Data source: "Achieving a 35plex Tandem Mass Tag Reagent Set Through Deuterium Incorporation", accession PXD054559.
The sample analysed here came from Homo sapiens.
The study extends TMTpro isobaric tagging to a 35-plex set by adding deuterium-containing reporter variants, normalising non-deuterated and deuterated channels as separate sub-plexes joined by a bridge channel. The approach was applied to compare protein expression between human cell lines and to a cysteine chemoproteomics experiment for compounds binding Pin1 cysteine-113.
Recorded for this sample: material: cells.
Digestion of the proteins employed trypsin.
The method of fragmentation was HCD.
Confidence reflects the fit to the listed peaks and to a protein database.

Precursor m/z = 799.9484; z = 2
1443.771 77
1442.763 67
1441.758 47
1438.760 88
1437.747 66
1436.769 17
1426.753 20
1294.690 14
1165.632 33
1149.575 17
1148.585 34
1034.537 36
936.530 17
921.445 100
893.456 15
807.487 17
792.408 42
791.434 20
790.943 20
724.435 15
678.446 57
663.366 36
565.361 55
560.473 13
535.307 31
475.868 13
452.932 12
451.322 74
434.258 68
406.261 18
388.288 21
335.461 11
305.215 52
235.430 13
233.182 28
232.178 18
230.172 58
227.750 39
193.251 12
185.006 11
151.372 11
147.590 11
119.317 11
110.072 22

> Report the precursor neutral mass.
Computed: 1597.882 Da. Method: (m/z − 1.00728) × 2.

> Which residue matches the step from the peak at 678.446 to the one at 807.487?
Gap 129.041: glutamate (E), residue mass 129.043.

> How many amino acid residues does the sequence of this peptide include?
Number of residues: 8.

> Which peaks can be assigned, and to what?
305.22 -> intact tag, 406.26 -> a1, 434.26 -> b1, 451.32 -> y1, 535.31 -> b2, 565.36 -> y2, 663.37 -> b3, 678.45 -> y3, 790.94 -> prec-H2O^2, 791.43 -> prec-NH3^2, 792.41 -> b4, 807.49 -> y4, 893.46 -> a5, 921.45 -> b5, 936.53 -> y5, 1034.54 -> b6, 1148.59 -> b7, 1165.63 -> y7

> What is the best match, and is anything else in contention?
(+304.21)-ETQEELNK(+304.21)
Chance of being right: 0.99
Close rivals: none

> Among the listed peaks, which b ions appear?
b1, b2, b3, b4, b5, b6 and b7.

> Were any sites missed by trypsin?
Zero.

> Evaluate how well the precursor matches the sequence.
A theoretical m/z of 799.9477 puts the error at +0.9 ppm.